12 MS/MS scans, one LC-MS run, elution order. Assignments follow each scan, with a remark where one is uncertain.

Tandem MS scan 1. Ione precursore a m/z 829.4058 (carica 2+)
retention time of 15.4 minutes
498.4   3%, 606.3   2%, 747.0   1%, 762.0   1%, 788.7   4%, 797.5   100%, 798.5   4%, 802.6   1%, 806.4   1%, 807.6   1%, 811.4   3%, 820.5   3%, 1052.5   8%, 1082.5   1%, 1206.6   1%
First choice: [+229.1629]-GM[+15.9949]AAAGNYAW[+31.9898]VNR, long shot
Precursor neutral mass: 1656.797 Da
Marked peaks:
mz,ion
606.3,y4
1052.5,b9
820.5,precursor-H2O²⁺

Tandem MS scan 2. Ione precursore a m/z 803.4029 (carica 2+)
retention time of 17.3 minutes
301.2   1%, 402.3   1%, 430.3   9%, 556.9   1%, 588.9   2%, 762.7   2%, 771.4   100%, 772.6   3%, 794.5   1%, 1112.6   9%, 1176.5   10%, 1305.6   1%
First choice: [+229.1629]-AEPPQAM[+31.9898]NALM[+15.9949]R, long shot
Precursor neutral mass: 1604.791 Da
Marked peaks:
mz,ion
1176.5,y10
301.2,b1
430.3,b2
402.3,a2

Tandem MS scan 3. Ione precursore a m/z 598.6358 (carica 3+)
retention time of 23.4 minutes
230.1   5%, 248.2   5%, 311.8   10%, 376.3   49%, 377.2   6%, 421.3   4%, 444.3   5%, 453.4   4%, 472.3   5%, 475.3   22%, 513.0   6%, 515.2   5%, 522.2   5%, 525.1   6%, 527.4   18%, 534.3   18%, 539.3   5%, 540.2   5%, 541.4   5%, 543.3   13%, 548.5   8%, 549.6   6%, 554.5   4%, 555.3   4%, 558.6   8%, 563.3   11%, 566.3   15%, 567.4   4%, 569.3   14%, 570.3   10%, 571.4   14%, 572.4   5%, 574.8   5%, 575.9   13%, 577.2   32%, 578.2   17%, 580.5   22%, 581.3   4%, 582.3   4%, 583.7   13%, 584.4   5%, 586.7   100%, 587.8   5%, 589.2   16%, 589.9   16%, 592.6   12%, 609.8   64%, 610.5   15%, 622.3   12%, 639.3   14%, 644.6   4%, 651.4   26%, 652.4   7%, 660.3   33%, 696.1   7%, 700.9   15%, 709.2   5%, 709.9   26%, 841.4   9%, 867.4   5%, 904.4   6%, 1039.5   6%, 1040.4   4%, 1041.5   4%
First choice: [+229.1629]-YM[+31.9898]VWSDEM[+15.9949]VK[+229.1629], very likely
Modifications: a TMT 6/10/11-plex tag on the N-terminus, dioxidation on M2, oxidation on M8 and a TMT 6/10/11-plex tag on K10 | Error: +4.1 ppm | Precursor neutral mass: 1792.886 Da
Marked peaks:
mz,ion
376.3,y1
475.3,y2
622.3,y3
311.8,y3²⁺
841.4,b4
522.2,b6²⁺
586.7,b7²⁺
660.3,b8²⁺
709.9,b9²⁺
651.4,b8-H2O²⁺
592.6,precursor-H2O³⁺
377.2,y1+i

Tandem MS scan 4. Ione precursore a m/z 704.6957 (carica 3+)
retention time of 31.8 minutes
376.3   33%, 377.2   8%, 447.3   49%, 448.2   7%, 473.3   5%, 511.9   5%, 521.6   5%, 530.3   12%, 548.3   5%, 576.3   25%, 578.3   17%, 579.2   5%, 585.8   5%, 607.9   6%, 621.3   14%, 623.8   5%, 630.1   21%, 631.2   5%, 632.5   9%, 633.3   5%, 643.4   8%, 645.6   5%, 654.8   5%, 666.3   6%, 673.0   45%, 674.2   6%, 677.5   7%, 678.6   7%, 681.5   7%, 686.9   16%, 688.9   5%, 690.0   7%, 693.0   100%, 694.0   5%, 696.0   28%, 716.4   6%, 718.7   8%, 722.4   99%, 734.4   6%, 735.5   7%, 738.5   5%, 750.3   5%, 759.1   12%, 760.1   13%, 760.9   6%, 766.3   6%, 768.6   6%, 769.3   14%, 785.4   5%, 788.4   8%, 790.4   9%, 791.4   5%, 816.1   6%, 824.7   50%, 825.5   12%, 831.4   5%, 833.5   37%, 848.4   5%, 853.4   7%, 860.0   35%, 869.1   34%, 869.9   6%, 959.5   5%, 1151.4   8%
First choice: [+229.1629]-M[+31.9898]SGGWELELNGTEAK[+229.1629], toss-up or [+229.1629]-MSGGW[+31.9898]ELELNGTEAK[+229.1629], toss-up
These differ only in where the modification sits.
Precursor neutral mass: 2111.065 Da
Marked peaks for the leading candidate:
mz,ion
376.3,y1
447.3,y2
677.5,y4
734.4,y5
848.4,y6
788.4,y12²⁺
1151.4,b8
632.5,b9²⁺
690.0,b10²⁺
769.3,b12²⁺
833.5,b13²⁺
869.1,b14²⁺
716.4,y5-H2O
831.4,y6-NH3
824.7,b13-H2O²⁺
576.3,y3 or b8²⁺
760.1,y11²⁺ or b12-H2O²⁺
860.0,b14-H2O²⁺ or y14²⁺
377.2,y1+i
448.2,y2+i

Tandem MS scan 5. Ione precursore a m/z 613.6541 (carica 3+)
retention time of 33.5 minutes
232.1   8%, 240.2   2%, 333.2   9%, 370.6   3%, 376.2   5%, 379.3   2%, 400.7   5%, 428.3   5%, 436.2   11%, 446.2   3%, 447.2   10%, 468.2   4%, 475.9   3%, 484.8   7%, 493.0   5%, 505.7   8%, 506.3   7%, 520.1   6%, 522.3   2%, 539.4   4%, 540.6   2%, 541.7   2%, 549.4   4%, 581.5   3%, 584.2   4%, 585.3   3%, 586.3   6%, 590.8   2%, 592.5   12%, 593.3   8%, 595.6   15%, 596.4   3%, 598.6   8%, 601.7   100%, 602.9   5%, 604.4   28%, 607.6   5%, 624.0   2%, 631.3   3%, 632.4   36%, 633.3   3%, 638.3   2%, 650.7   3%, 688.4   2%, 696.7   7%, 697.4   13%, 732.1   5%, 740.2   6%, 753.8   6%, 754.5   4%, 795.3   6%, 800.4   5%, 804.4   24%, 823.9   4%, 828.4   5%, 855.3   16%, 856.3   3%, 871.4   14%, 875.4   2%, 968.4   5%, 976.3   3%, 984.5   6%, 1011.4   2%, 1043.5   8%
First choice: [+229.1629]-M[+15.9949]VGVPAALDM[+31.9898]MLTGR, toss-up or [+229.1629]-M[+15.9949]VGVPAALDMM[+31.9898]LTGR, toss-up
These differ only in where the modification sits.
Precursor neutral mass: 1837.940 Da
Marked peaks for the leading candidate:
mz,ion
232.1,y2
333.2,y3
446.2,y4
740.2,y6
855.3,y7
968.4,y8
604.4,y11²⁺
632.4,b4
800.4,b6
871.4,b7
436.2,b7²⁺
984.5,b8
697.4,b11²⁺
804.4,b13²⁺
595.6,y11-H2O²⁺ or y11-NH3²⁺
633.3,b4+i
856.3,y7+i

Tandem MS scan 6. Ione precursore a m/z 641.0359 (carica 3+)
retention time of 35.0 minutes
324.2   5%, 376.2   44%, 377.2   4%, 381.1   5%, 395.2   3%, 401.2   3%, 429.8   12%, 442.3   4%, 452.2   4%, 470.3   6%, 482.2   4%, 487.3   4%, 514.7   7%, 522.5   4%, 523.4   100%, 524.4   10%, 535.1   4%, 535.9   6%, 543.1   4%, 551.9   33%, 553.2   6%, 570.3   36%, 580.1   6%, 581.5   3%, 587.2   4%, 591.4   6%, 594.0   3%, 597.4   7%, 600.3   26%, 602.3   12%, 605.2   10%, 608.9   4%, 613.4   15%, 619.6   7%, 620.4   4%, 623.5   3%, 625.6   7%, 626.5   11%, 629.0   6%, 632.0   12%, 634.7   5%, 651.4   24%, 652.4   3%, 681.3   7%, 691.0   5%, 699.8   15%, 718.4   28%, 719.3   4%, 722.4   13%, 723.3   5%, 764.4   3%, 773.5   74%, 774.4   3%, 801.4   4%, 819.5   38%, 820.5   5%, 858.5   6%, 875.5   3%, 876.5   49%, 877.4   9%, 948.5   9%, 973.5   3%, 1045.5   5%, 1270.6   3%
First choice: [+229.1629]-M[+31.9898]VIITGPPEAQFK[+229.1629], very likely
Modifications: a TMT 6/10/11-plex tag on the N-terminus, dioxidation on M1 and a TMT 6/10/11-plex tag on K13 | Error: +3.3 ppm | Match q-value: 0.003 | Precursor neutral mass: 1920.086 Da
Marked peaks:
mz,ion
376.2,y1
651.4,y3
722.4,y4
948.5,y6
1045.5,y7
551.9,y8²⁺
602.3,y9²⁺
605.2,b3
718.4,b4
819.5,b5
876.5,b6
973.5,b7
487.3,b7²⁺
535.9,b8²⁺
600.3,b9²⁺
699.8,b11²⁺
773.5,b12²⁺
858.5,b6-H2O
429.8,b6-H2O²⁺
523.4,y2 or y7²⁺
377.2,y1+i
652.4,y3+i
719.3,b4+i
723.3,y4+i
820.5,b5+i
877.4,b6+i

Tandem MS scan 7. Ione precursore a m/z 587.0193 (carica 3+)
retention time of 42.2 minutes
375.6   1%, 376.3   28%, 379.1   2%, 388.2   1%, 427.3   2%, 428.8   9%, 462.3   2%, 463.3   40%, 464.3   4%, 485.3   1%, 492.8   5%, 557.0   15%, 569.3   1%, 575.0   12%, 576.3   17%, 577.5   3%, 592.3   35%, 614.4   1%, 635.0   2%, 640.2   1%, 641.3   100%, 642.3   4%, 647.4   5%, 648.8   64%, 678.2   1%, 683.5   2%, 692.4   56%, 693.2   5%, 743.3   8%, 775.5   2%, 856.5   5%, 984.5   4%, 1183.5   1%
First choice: [+229.1629]-GVVQ[+0.9840]ELQQAISK[+229.1629], near certain
Modifications: a TMT 6/10/11-plex tag on the N-terminus, deamidation on Q4 and a TMT 6/10/11-plex tag on K12 | Error: +3.8 ppm | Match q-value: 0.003 | Precursor neutral mass: 1758.036 Da
Marked peaks:
mz,ion
376.3,y1
463.3,y2
576.3,y3
647.4,y4
775.5,y5
485.3,b3
743.3,b5
856.5,b6
428.8,b6²⁺
984.5,b7
492.8,b7²⁺
557.0,b8²⁺
592.3,b9²⁺
648.8,b10²⁺
692.4,b11²⁺
464.3,y2+i
577.5,y3+i

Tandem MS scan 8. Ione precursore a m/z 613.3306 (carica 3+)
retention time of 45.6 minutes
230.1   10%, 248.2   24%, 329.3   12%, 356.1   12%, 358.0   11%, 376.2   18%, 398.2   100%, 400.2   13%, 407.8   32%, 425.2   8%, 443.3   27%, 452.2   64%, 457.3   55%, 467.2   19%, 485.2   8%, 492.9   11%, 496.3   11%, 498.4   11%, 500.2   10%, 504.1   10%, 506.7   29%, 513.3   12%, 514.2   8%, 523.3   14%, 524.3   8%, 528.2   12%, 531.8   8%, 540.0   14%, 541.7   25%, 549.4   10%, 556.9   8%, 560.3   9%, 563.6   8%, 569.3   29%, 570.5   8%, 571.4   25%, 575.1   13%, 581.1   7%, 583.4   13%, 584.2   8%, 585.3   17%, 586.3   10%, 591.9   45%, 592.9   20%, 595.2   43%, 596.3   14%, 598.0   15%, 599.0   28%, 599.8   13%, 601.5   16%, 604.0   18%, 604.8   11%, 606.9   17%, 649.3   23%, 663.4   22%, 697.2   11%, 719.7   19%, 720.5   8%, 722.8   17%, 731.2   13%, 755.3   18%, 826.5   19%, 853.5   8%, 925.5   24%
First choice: [+229.1629]-EHM[+15.9949]GNVVEALIALT[-18.0106]N, very likely
Modifications: a TMT 6/10/11-plex tag on the N-terminus, oxidation on M3 and dehydration on T14 | Error: +5.1 ppm | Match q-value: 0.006 | Precursor neutral mass: 1836.970 Da
Marked peaks:
mz,ion
329.3,y3
400.2,y4
513.3,y5
826.5,y8
925.5,y9
496.3,b2
407.8,b5²⁺
457.3,b6²⁺
506.7,b7²⁺
571.4,b8²⁺
606.9,b9²⁺
663.4,b10²⁺
755.3,b12²⁺
853.5,b14²⁺

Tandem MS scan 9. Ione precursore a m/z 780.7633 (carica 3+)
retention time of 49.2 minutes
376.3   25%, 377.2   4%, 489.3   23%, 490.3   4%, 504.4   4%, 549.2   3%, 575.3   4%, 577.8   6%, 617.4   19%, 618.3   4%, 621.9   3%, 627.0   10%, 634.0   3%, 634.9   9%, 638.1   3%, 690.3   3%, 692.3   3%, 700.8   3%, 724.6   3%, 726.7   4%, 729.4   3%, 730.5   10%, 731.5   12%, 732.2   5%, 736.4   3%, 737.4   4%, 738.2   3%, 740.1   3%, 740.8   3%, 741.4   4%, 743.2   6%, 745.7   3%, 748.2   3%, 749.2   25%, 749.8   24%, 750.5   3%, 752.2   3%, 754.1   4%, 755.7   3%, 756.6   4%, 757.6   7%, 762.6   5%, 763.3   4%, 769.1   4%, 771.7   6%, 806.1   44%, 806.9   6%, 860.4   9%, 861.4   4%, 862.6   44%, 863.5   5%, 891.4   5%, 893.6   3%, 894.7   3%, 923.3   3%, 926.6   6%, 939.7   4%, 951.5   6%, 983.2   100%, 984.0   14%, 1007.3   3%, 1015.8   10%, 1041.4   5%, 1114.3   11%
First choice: [+229.1629]-M[+15.9949]VVDAVMM[+31.9898]LDDLLQLK[+229.1629], long shot or [+229.1629]-M[+15.9949]VVDAVM[+31.9898]MLDDLLQLK[+229.1629], long shot
These differ only in where the modification sits.
Precursor neutral mass: 2339.268 Da
Marked peaks for the leading candidate:
mz,ion
376.3,y1
489.3,y2
617.4,y3
730.5,y4
575.3,b3
690.3,b4
860.4,b6
749.2,b11²⁺
806.1,b12²⁺
862.6,b13²⁺
983.2,b15²⁺
490.3,y2+i
618.3,y3+i
861.4,b6+i

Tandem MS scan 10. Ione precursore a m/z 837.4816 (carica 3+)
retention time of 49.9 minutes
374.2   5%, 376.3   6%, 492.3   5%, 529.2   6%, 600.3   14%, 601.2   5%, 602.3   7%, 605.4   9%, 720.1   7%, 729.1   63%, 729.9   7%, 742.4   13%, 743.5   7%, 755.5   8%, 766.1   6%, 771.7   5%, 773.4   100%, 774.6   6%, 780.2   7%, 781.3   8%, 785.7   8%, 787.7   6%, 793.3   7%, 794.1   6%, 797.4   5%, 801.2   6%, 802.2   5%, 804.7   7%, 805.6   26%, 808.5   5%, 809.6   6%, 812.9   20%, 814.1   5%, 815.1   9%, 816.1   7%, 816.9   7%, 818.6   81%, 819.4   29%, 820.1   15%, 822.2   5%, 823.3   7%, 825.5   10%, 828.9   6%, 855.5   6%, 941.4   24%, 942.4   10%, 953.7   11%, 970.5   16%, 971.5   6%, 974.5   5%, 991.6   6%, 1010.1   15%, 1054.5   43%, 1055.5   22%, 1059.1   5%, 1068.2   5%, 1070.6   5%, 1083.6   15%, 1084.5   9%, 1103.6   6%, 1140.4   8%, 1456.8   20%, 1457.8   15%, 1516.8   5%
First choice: [+229.1629]-SLVAPDEIPYLLDLHLFLGR, near certain
Modifications: a TMT 6/10/11-plex tag on the N-terminus | Error: +3.3 ppm | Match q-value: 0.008 | Precursor neutral mass: 2509.423 Da | Specificity: one end was not made by the enzyme
Marked peaks:
mz,ion
492.3,y4
605.4,y5
742.4,y6
855.5,y7
970.5,y8
1083.6,y9
1456.8,y12
729.1,y12²⁺
785.7,y13²⁺
991.6,y17²⁺
529.2,b3
600.3,b4
941.4,b7
1054.5,b8
953.7,b15²⁺
1010.1,b16²⁺
601.2,b4+i
743.5,y6+i
942.4,b7+i
971.5,y8+i
1055.5,b8+i
1084.5,y9+i
1457.8,y12+i

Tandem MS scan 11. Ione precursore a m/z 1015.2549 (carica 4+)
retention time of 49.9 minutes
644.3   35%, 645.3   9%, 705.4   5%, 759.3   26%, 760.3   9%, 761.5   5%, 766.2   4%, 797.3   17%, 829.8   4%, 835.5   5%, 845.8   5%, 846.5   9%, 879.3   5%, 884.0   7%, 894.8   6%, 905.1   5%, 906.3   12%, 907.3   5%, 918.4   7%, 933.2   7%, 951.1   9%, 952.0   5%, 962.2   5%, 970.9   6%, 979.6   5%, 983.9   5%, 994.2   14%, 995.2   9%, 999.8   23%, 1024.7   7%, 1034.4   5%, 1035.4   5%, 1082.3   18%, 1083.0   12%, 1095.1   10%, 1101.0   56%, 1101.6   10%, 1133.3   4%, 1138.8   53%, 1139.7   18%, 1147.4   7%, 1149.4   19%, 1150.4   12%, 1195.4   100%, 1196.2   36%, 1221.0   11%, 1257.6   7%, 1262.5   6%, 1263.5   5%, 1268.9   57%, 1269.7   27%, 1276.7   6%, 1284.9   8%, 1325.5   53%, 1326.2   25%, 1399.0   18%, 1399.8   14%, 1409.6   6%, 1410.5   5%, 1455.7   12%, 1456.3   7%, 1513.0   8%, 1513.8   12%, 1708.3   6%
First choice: [+229.1629]-TPM[+15.9949]ENIGLQDSLLSRFDLLFIMLDQM[+31.9898]DPEQDR, long shot or [+229.1629]-TPM[+15.9949]ENIGLQDSLLSRFDLLFIM[+31.9898]LDQMDPEQDR, long shot
These differ only in where the modification sits.
Precursor neutral mass: 4056.990 Da
Marked peaks for the leading candidate:
mz,ion
644.3,y5
759.3,y6
1409.6,y11
705.4,y11²⁺
835.5,y13²⁺
1257.6,y20²⁺
1101.6,b8
951.1,b15²⁺
1024.7,b16²⁺
1082.3,b17²⁺
1138.8,b18²⁺
1195.4,b19²⁺
1268.9,b20²⁺
1325.5,b21²⁺
1147.4,y9-H2O
645.3,y5+i
760.3,y6+i
1410.5,y11+i

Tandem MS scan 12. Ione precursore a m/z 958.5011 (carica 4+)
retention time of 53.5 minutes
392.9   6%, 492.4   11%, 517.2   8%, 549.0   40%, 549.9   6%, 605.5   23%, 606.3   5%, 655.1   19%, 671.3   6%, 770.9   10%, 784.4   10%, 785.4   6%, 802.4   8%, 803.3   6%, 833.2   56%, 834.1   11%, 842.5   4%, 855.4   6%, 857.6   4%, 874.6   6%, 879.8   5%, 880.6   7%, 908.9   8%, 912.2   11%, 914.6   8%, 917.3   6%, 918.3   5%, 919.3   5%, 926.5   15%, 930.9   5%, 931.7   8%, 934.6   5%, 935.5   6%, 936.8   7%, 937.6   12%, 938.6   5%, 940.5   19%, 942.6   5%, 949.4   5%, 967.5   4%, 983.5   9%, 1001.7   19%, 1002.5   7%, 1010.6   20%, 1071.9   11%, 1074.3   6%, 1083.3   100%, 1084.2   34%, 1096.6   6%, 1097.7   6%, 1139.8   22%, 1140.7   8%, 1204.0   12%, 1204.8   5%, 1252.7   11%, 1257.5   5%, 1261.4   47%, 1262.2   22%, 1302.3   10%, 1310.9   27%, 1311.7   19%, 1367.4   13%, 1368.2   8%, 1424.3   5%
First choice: [+229.1629]-ASEPGLAQLLVDQIYEN[+0.9840]AMIAAGLVDDPRAM[+15.9949]VGR picked at isotope +1, likely or [+229.1629]-ASEPGLAQLLVDQ[+0.9840]IYENAMIAAGLVDDPRAM[+15.9949]VGR picked at isotope +1, long shot
Precursor neutral mass: 3829.975 Da (M+1 peak)
Marked peaks for the leading candidate:
mz,ion
802.4,y7
917.3,y8
937.6,y18²⁺
1083.3,y20²⁺
1204.0,y22²⁺
1261.4,y23²⁺
1310.9,y24²⁺
1368.2,y25²⁺
912.2,y25³⁺
1424.3,y26²⁺
517.2,b3
671.3,b5
784.4,b6
855.4,b7
983.5,b8
492.4,b8²⁺
1096.6,b9
605.5,b10²⁺
655.1,b11²⁺
833.2,b14²⁺
1071.9,b18²⁺
1252.7,y23-H2O²⁺
1302.3,y24-H2O²⁺
549.0,y5 or b9²⁺
918.3,y8+i

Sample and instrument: Sample species: Homo sapiens. The study examines which biological processes MYDGF regulates in lung cells, following its identification as a candidate regulator in EGFR wild-type lung adenocarcinoma. Cells from a normal lung fibroblast line, an EGFR wild-type and an EGFR-mutant adenocarcinoma line were treated with control or MYDGF siRNA and compared by TMT 6-plex proteomics. All six runs are strong cation exchange fractions of one pooled TMT mix. enzyme=trypsin. Instrument: Orbitrap Fusion Lumos (fragmentation by CID). Expect fragment mass errors of up to 0.5 m/z.